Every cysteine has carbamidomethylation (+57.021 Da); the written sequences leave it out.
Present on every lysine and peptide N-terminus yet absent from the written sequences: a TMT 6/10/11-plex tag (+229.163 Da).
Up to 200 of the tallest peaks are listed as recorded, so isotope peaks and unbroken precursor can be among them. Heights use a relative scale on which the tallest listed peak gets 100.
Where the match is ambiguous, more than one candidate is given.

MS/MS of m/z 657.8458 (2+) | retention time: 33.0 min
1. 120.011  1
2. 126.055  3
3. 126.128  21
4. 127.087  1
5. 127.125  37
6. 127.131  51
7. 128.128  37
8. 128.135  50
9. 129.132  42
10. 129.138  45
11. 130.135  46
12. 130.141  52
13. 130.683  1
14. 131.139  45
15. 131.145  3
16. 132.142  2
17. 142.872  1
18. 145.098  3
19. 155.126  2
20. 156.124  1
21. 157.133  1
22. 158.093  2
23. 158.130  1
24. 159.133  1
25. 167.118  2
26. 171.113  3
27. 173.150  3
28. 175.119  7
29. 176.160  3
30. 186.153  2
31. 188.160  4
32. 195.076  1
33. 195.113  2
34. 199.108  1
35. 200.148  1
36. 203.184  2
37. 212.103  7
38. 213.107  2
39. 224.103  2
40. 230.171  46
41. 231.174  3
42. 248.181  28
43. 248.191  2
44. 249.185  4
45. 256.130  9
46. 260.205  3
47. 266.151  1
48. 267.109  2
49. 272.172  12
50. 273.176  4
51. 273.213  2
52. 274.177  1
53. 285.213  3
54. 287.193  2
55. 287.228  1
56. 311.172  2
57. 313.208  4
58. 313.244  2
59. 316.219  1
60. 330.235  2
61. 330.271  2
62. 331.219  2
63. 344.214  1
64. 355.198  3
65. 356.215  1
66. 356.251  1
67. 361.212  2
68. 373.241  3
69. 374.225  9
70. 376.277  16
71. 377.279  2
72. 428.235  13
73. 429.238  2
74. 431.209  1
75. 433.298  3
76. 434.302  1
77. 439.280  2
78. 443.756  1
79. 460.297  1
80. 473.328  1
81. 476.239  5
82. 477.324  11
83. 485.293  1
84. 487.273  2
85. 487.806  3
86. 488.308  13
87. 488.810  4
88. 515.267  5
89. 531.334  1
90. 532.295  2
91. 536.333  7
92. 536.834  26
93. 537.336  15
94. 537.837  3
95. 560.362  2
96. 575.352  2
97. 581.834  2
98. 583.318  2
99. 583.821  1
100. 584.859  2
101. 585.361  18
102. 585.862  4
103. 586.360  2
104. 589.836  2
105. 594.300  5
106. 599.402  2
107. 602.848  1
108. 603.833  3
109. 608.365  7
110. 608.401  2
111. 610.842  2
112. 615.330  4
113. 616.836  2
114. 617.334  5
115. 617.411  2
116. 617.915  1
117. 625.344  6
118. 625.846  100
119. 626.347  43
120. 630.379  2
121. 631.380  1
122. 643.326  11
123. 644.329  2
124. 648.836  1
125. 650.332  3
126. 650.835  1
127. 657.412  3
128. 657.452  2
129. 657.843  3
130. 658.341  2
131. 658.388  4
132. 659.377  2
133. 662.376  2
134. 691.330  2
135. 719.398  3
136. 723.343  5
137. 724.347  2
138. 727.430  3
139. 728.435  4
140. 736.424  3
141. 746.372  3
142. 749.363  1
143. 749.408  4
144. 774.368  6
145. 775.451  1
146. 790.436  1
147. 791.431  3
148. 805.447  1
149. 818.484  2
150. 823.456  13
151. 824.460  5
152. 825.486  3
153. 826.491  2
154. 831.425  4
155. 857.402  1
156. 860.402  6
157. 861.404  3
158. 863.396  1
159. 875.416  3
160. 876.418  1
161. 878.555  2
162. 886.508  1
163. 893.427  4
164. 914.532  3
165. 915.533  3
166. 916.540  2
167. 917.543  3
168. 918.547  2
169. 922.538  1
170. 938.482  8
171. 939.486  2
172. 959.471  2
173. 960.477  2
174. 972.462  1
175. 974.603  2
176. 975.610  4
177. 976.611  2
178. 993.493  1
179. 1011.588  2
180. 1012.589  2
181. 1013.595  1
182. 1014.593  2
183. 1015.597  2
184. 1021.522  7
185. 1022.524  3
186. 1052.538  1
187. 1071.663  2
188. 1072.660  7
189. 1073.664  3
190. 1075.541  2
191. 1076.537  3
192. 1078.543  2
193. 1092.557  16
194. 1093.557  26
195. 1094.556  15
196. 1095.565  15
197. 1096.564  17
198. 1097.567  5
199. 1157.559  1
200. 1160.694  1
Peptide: M(ox)DSQMTK [90%]
Modifications: oxidation on M1
Formula: C48[13C]8H97N11[15N]2O18S2
Calculated monoisotopic mass: 1313.6725 Da
Explained intensity: 56%
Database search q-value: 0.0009
Organism: Mus musculus
Order taken from the database: none
Peak labels:
y1: 376.277
y2: 477.324
y3: 608.365
y4: 736.424
y5: 823.456
y6: 938.482
y2-NH3: 460.297
y4-NH3: 719.398
y5-H2O: 805.447
b2-CH4SO: 428.235
b3-CH4SO: 515.267
b4-CH4SO: 643.326
b5-CH4SO: 774.368
b6-CH4SO: 875.416
p-CH4SO(2+): 625.846
p-H2O(2+): 648.836
p(2+): 657.843
tag ion: 230.171
tag reporter: 126.128
tag reporter: 127.125
tag reporter: 127.131
tag reporter: 128.128
tag reporter: 128.135
tag reporter: 129.132
tag reporter: 129.138
tag reporter: 130.135
tag reporter: 130.141
tag reporter: 131.139
tag reporter: 131.145
tag reporter+i: 132.142
tag ion+i: 231.174
y1+i: 377.279
b2-CH4SO+i: 429.238
p-CH4SO(2+)+i: 626.347
b4-CH4SO+i: 644.329
p(2+)+i: 658.341
y5+i: 824.460
b6-CH4SO+i: 876.418
y6+i: 939.486

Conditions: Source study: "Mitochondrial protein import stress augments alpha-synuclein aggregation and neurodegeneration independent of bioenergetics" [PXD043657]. Biological source: Mus musculus. Conditions of this sample: material: spinal cord, Triton X-100 insoluble fraction; extract: 0.5% Triton X-100 insoluble fraction. Digestion of the proteins employed trypsin. Mass spectrometer: Orbitrap Fusion Lumos.